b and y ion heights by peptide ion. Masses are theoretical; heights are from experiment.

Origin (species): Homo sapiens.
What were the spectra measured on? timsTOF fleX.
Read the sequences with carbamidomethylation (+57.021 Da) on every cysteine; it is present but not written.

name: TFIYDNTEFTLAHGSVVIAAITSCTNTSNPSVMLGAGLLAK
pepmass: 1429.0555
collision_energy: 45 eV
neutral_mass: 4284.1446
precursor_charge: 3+
m/z (Th)	Relative intensity	Annotation
873.523	31	y9
960.979	26	y19(2+)
972.591	88	y10
1040.523	79	b19(2+)
1068.045	100	y21(2+)
1076.042	65	b20(2+)
1132.583	15	b21(2+)
1156.676	54	y12
1357.751	12	y14

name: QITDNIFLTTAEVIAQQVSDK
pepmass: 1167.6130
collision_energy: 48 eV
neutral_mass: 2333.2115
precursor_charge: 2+
m/z (Th)	Relative intensity	Annotation
775.394	11	y7
888.479	55	y8
945.504	100	b8
987.547	57	y9
1046.552	83	b9
1116.589	97	y10
1147.599	20	b10
1187.627	19	y11
1347.679	54	b12

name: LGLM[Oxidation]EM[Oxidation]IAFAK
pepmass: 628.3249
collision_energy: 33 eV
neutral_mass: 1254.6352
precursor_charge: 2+
m/z (Th)	Relative intensity	Annotation
825.417	25	y7
891.431	100	b8
972.453	82	y8
1038.500	52	b9
1085.537	73	y9
1142.558	73	y10

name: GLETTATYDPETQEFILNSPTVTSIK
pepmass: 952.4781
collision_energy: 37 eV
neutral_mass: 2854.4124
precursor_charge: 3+
m/z (Th)	Relative intensity	Annotation
788.933	47	y14(2+)
832.477	16	y8
837.399	8	b8
839.457	18	y15(2+)
946.520	100	y9
952.426	93	b9
952.504	34	y17(2+)
1010.018	70	y18(2+)
1059.604	69	y10
1091.549	25	y19(2+)
1142.073	89	y20(2+)
1172.688	43	y11
1177.592	7	y21(2+)
1178.521	28	b11

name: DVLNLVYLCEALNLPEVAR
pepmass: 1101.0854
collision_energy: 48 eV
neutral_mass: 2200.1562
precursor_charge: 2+
m/z (Th)	Relative intensity	Annotation
817.445	14	b7
911.531	38	y8
930.529	100	b8
982.568	71	y9
1090.560	13	b9
1111.611	24	y10
1219.603	28	b10

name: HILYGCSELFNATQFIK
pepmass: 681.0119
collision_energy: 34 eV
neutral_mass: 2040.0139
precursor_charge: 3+
m/z (Th)	Relative intensity	Annotation
537.258	44	b9(2+)
729.358	96	y12(2+)
821.452	20	y7
831.382	76	b7
839.401	100	y14(2+)
952.485	93	y16(2+)
960.424	69	b8
968.520	83	y8
1073.508	100	b9
1081.604	59	y9

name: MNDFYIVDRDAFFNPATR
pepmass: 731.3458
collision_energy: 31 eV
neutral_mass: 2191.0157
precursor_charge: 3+
m/z (Th)	Relative intensity	Annotation
671.249	32	b5
744.335	59	b12(2+)
852.436	46	y7
916.460	28	y15(2+)
973.973	100	y16(2+)
998.429	42	b8
1030.995	59	y17(2+)

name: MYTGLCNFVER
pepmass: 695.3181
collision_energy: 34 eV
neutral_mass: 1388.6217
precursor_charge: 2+
m/z (Th)	Relative intensity	Annotation
824.372	9	y6
937.456	33	y7
987.406	47	b8
994.477	100	y8
1095.525	37	y9

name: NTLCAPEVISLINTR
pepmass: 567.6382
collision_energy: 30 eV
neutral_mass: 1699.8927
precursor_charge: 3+
m/z (Th)	Relative intensity	Annotation
657.302	85	b6
786.345	100	b7
885.413	21	b8
915.562	45	y8
1141.658	94	y10